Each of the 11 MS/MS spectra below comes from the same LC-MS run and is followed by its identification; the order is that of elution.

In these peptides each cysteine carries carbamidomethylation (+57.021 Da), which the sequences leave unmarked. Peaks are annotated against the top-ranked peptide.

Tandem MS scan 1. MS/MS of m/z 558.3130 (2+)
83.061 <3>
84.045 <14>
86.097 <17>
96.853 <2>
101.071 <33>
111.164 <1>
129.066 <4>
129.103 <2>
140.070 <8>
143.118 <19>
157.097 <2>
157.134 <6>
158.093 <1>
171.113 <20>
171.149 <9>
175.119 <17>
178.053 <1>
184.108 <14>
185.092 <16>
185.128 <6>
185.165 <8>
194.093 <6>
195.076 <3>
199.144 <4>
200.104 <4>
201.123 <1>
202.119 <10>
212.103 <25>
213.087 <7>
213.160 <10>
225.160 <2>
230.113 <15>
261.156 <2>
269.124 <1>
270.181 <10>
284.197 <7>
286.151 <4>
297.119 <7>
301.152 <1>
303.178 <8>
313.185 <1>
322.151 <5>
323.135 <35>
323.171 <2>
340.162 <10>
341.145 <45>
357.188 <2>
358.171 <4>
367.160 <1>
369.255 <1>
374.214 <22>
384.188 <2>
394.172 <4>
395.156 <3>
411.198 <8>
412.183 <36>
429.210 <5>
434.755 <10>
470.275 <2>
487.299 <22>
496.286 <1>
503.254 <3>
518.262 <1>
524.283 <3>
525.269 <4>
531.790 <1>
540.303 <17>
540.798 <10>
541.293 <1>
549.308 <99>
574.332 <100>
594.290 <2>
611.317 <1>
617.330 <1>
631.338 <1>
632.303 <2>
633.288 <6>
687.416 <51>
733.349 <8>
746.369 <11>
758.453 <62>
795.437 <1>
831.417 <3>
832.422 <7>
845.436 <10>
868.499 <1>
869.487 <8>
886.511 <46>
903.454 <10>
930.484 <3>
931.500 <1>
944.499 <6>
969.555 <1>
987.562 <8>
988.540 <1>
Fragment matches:
y1+ 175.119
y2+ 303.178
y3+ 374.214
y4+ 487.299
y5+ 574.332
y6+ 687.416
y7+ 758.453
y8+ 886.511
y9+ 987.562
b2+ 230.113
b3+ 358.171
b4+ 429.210
y1-NH3+ 158.093
y2-NH3+ 286.151
y3-NH3+ 357.188
y4-NH3+ 470.275
y8-H2O+ 868.499
y8-NH3+ 869.487
y8-H2O++ 434.755
y9-H2O+ 969.555
b2-H2O+ 212.103
b2-NH3+ 213.087
b3-H2O+ 340.162
b3-NH3+ 341.145
b4-H2O+ 411.198
b4-NH3+ 412.183
b5-H2O+ 524.283
b5-NH3+ 525.269
b6-H2O+ 611.317
b8-H2O+ 795.437
a1+ 101.071
a2+ 202.119
parent-H2O++ 549.308
internal-AL-CO 157.134
internal-AL 185.128
internal-QA 200.104
internal-LS 201.123
internal-TQA 301.152
internal-QAL 313.185
imm(Q-NH3) 84.045
imm(L/I) 86.097
Rank 1: QTQALSLAQR
Estimated confidence: 99%
Another precursor seems to contribute: VLAVTEAEQR, 2+, precursor 558.31. Ions: b2+ 213.160, b3+ 284.197, y5+ 632.303, y6+ 733.349, y7+ 832.422, y8+ 903.454

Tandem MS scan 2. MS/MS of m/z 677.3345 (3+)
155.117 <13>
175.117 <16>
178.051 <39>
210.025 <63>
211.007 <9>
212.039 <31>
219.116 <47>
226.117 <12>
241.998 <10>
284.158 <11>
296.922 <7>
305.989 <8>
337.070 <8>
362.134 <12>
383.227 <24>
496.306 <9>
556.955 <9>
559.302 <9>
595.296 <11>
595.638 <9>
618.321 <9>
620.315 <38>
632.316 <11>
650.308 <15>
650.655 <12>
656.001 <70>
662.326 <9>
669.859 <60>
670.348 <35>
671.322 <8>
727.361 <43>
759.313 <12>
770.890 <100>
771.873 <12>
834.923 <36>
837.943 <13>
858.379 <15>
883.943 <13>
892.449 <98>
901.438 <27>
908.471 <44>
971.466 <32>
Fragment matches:
y1+ 175.117
y10++ 620.315
y11++ 669.859
y12++ 727.361
y13++ 770.890
y14++ 834.923
y14+++ 556.955
y15++ 892.449
y15+++ 595.296
b3+ 362.134
a2+ 219.116
parent-H2O+++ 671.322
internal-PQ 226.117
Rank 1: M(+15.99)VDKSDVPALQNCPQRR
Estimated confidence: 90%

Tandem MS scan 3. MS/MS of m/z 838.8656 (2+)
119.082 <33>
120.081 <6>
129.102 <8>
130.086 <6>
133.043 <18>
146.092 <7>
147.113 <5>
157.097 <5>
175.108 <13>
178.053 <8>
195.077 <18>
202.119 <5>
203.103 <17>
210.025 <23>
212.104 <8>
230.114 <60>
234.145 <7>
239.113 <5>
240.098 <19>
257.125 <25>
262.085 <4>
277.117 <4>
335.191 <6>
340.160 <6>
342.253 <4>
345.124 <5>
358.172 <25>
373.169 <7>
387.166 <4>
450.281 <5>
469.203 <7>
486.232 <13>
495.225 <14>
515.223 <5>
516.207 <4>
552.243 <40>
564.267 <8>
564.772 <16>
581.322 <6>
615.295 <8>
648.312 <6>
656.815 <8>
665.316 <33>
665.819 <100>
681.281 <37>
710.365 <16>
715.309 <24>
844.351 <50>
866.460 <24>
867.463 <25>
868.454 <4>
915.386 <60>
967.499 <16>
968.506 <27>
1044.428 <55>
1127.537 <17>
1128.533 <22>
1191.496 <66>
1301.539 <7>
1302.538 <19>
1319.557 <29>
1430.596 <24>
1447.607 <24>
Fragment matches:
y1+ 147.113
y2+ 234.145
y3+ 335.191
y4+ 495.225
y5+ 552.243
y6+ 681.281
y7+ 844.351
y8+ 915.386
y9+ 1044.428
y10+ 1191.496
y11+ 1319.557
y12+ 1447.607
b2+ 230.114
b3+ 358.172
b4+ 486.232
y1-H2O+ 129.102
y1-NH3+ 130.086
y11-H2O+ 1301.539
y11-NH3+ 1302.538
y12-NH3+ 1430.596
y12-H2O++ 715.309
b2-H2O+ 212.104
b3-H2O+ 340.160
b4-NH3+ 469.203
b5-H2O+ 615.295
a2+ 202.119
internal-QQ 257.125
internal-CT 262.085
internal-FE 277.117
imm(F) 120.081
imm(C(cam)) 133.043
Rank 1: TQQQFEAYEGCTSK
Estimated confidence: 99%

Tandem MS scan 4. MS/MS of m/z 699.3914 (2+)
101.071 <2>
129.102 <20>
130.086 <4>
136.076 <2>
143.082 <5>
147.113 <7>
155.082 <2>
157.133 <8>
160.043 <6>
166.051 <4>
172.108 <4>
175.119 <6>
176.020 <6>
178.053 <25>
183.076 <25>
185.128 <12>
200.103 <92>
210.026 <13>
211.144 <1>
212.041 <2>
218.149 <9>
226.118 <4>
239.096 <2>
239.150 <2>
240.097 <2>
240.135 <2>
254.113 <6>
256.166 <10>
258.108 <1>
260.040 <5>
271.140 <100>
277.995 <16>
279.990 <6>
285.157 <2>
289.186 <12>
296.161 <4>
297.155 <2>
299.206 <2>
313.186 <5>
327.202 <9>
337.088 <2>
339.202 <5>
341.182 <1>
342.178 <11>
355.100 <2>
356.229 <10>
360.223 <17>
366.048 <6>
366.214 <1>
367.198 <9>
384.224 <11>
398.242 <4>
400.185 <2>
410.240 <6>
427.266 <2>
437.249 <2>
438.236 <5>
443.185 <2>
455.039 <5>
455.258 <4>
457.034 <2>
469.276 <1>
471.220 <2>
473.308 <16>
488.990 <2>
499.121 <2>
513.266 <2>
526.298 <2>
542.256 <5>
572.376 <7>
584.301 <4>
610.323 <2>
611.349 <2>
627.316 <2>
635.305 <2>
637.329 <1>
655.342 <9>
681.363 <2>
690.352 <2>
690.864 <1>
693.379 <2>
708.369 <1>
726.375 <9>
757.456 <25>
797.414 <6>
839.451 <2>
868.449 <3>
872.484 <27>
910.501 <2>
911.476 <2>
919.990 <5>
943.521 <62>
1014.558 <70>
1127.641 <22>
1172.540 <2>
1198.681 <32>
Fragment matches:
y1+ 147.113
y2+ 218.149
y3+ 289.186
y4+ 360.223
y5+ 473.308
y6+ 572.376
y8+ 757.456
y9+ 872.484
y10+ 943.521
y11+ 1014.558
y12+ 1127.641
y13+ 1198.681
b2+ 200.103
b3+ 271.140
b4+ 384.224
b5+ 455.258
b6+ 526.298
y1-H2O+ 129.102
y1-NH3+ 130.086
b2-NH3+ 183.076
b3-NH3+ 254.113
b4-H2O+ 366.214
b4-NH3+ 367.198
b5-H2O+ 437.249
b5-NH3+ 438.236
a2+ 172.108
a4+ 356.229
a5+ 427.266
internal-AA 143.082
internal-AL-CO 157.133
internal-AL 185.128
internal-ALA 256.166
internal-AAD 258.108
internal-GQV 285.157
internal-QAL 313.186
internal-ALAA 327.202
internal-GQVL 398.242
internal-DGQV 400.185
imm(Q) 101.071
Rank 1: AQALAADGQVLAAAK
Estimated confidence: 99%

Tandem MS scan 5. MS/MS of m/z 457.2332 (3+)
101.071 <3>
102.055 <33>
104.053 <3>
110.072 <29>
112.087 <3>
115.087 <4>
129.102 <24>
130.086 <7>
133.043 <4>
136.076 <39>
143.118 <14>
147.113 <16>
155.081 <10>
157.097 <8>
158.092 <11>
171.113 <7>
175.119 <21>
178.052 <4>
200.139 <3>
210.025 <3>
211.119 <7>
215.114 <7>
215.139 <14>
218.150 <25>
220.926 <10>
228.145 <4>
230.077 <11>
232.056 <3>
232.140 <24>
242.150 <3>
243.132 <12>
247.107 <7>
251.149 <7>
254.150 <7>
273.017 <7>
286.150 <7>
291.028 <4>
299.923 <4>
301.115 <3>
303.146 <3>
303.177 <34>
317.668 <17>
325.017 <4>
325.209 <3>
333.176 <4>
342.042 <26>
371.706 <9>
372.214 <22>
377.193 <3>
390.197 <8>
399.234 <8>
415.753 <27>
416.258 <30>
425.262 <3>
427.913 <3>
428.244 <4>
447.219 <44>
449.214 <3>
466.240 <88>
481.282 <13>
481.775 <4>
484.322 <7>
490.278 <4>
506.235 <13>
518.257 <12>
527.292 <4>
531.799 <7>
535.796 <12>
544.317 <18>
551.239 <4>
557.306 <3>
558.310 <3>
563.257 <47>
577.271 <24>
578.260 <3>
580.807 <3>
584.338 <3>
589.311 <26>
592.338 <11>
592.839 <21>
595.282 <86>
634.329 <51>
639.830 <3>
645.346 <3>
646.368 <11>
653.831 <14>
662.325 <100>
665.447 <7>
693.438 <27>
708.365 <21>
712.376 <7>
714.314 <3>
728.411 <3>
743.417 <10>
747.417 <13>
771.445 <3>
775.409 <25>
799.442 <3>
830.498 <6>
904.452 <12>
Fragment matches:
y1+ 175.119
y2+ 232.140
y3+ 303.177
y4+ 466.240
y5+ 595.282
y6+ 708.365
b4+ 506.235
b5+ 563.257
b6+ 662.325
b7+ 775.409
b8+ 904.452
y1-NH3+ 158.092
y2-NH3+ 215.114
y3-NH3+ 286.150
y4-NH3+ 449.214
y5-H2O+ 577.271
y5-NH3+ 578.260
b2-NH3+ 303.146
a6+ 634.329
a7+ 747.417
internal-GV-CO 129.102
internal-GV 157.097
internal-IE-CO 215.139
internal-RA 228.145
internal-IE 243.132
imm(E) 102.055
imm(R-NH3) 112.087
imm(Y) 136.076
Rank 1: YRADGVIEYAGR
Estimated confidence: 99%

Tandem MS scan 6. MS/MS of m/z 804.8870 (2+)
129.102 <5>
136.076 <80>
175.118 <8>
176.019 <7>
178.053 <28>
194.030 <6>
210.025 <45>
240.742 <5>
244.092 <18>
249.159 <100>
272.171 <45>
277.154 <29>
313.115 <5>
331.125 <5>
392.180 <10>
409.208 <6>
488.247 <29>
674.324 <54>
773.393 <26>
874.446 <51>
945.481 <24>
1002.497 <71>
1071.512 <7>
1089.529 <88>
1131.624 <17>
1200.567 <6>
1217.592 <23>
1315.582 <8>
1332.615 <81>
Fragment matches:
y1+ 175.118
y2+ 272.171
y4+ 488.247
y5+ 674.324
y6+ 773.393
y7+ 874.446
y8+ 945.481
y9+ 1002.497
y10+ 1089.529
y11+ 1217.592
y12+ 1332.615
b2+ 277.154
b3+ 392.180
y10-H2O+ 1071.512
y11-NH3+ 1200.567
y12-NH3+ 1315.582
a2+ 249.159
internal-DQ 244.092
internal-DQS-H2O 313.115
internal-DQS 331.125
imm(Y) 136.076
Rank 1: YIDQSGATVWSEPR
Estimated confidence: 99%

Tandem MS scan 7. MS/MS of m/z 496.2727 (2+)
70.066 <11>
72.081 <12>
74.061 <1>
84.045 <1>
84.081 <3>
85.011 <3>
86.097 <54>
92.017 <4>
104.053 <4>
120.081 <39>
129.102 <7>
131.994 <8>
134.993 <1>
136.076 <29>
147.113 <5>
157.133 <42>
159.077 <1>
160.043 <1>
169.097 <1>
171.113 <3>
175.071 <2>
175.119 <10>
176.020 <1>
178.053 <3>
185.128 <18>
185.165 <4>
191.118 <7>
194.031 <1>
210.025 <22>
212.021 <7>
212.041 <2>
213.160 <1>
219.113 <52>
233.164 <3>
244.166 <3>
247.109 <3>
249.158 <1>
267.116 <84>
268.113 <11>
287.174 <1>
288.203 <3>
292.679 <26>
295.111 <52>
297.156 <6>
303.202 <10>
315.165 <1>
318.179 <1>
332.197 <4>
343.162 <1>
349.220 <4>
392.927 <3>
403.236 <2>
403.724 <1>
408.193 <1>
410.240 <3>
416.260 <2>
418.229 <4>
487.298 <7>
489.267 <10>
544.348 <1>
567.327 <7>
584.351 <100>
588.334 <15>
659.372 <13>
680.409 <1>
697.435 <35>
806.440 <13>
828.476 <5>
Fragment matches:
y1+ 175.119
y2+ 288.203
y3+ 416.260
y4+ 487.298
y5+ 584.351
y5++ 292.679
y6+ 697.435
y6++ 349.220
y7+ 828.476
b2+ 295.111
b3+ 408.193
y5-NH3+ 567.327
y6-NH3+ 680.409
a2+ 267.116
internal-PA 169.097
internal-PAQ 297.156
internal-LPAQ 410.240
imm(P) 70.066
imm(Q-NH3) 84.045
imm(L/I) 86.097
imm(M) 104.053
imm(Y) 136.076
Rank 1: YMLPAQLR
Estimated confidence: 99%

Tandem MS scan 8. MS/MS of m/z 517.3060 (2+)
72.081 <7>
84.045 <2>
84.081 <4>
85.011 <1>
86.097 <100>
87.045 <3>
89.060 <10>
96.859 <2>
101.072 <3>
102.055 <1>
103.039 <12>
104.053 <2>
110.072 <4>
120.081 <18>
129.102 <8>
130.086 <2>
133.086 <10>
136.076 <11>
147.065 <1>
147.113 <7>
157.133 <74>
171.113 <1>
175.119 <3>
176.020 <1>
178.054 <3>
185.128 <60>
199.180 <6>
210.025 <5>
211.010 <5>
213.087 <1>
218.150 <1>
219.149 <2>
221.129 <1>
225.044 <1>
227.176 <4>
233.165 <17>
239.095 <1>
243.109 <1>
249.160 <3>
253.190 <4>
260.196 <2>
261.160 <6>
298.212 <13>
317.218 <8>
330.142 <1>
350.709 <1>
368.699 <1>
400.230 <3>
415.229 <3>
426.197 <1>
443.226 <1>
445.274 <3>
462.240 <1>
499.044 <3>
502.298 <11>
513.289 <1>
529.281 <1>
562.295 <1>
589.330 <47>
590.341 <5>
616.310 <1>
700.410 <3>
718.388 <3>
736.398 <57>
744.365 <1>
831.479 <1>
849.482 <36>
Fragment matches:
y1+ 147.113
y2+ 260.196
y3+ 317.218
y5+ 502.298
y7+ 736.398
y7++ 368.699
y8+ 849.482
b2+ 185.128
b3+ 298.212
b6+ 589.330
y1-H2O+ 129.102
y1-NH3+ 130.086
y7-H2O+ 718.388
y8-H2O+ 831.479
a2+ 157.133
internal-GL 171.113
internal-LL-CO 199.180
internal-LL 227.176
internal-LF-CO 233.165
internal-GQG 243.109
internal-LF 261.160
internal-SGQG 330.142
imm(Q-NH3) 84.045
imm(K-NH3) 84.081
imm(L/I) 86.097
imm(Q) 101.072
imm(F) 120.081
Rank 1: ALLFSGQGLK
Estimated confidence: 99%

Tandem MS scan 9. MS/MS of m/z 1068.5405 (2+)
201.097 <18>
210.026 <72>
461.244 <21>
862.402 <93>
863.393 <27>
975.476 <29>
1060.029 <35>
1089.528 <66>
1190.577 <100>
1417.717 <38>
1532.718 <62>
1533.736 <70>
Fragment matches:
y4+ 461.244
y8+ 862.402
y9+ 975.476
y10+ 1089.528
y11+ 1190.577
y13+ 1417.717
y14+ 1532.718
parent-NH3++ 1060.029
Rank 1: FKNTIDNLTNISENATNAR
Estimated confidence: 90%

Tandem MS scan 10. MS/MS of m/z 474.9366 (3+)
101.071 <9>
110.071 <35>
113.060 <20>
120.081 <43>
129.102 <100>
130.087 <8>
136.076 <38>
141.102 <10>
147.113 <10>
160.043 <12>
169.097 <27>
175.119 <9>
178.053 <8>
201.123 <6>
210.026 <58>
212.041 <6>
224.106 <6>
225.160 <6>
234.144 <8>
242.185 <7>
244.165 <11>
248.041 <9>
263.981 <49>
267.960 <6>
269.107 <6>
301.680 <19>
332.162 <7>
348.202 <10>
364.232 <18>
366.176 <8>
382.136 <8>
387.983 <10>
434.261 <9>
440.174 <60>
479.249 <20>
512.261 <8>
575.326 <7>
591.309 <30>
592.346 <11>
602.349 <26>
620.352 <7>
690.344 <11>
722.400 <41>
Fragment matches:
y1+ 147.113
y2+ 244.165
y4+ 512.261
y6+ 722.400
y10++ 591.309
b2+ 242.185
y1-H2O+ 129.102
y1-NH3+ 130.087
b2-NH3+ 225.160
internal-PAY 332.162
internal-PIH 348.202
imm(Q) 101.071
imm(H) 110.071
imm(Y) 136.076
Rank 1: KLPAYQPIHMPK
Estimated confidence: 90%

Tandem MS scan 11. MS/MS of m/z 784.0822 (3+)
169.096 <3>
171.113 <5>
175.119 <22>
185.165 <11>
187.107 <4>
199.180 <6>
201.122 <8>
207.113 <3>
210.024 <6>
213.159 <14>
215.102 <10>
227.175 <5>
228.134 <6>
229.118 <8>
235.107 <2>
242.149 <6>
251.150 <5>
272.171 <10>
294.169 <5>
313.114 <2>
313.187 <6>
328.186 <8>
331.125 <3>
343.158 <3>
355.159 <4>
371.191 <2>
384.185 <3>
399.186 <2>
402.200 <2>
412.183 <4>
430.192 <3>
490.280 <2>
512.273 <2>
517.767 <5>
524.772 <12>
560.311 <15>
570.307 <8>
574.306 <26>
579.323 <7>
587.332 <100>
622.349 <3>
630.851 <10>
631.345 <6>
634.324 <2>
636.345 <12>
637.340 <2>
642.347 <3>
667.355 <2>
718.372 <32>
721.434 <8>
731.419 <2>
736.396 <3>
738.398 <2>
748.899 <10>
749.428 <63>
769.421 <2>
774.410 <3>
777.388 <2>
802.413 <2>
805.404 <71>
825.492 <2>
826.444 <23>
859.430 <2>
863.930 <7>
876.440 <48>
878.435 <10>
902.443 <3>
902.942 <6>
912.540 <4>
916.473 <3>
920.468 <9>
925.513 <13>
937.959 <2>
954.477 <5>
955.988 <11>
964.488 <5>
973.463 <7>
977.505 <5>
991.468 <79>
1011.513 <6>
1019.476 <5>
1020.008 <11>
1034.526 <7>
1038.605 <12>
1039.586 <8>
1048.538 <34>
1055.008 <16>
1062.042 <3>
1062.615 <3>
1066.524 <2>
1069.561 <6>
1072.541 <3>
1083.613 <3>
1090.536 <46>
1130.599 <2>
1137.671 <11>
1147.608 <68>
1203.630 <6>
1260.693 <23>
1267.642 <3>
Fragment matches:
y1+ 175.119
y4+ 490.280
y5+ 587.332
y5++ 294.169
y6+ 718.372
y7+ 805.404
y8+ 876.440
y9+ 991.468
y10+ 1090.536
y11+ 1203.630
b2+ 171.113
b6+ 636.345
b7+ 749.428
b10+ 1048.538
b10++ 524.772
b11+ 1147.608
b11++ 574.306
b12+ 1260.693
b12++ 630.851
y5-NH3+ 570.307
y9-H2O+ 973.463
b7-H2O+ 731.419
a7+ 721.434
internal-PA 169.096
internal-VI-CO 185.165
internal-DV-CO 187.107
internal-VI 213.159
internal-DV 215.102
internal-NL 228.134
internal-LH 251.150
internal-DVI 328.186
internal-PSDV 399.186
internal-PSDVI 512.273
Rank 1: GITNLHIPSDVIVDASMPAMIR
Estimated confidence: 99%

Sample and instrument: Species sampled: Pseudomonas aeruginosa PAO1. Recorded for this sample: strain: PAO1; material: cell lysate; medium: iron-starvation medium. Cleaved with trypsin. Data acquired on Q Exactive.